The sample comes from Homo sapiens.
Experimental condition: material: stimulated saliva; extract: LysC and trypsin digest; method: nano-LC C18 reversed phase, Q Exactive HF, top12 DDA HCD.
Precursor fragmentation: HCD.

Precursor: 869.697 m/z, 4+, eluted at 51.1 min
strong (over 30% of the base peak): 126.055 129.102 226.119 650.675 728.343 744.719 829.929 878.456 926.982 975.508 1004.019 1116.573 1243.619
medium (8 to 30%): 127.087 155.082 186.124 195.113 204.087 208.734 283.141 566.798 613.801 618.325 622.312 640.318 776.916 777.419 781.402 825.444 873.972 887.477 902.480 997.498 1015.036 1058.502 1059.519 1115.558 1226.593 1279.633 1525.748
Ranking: {"GKPQGPPPQGGNKPQGPPPPGKPQGPPPQGDNKSR": 0.60}
Fragment matches: 226.119 = y6(3+), 186.124 = b2 +GK, 887.477 = b9, 1115.558 = b12 +GGN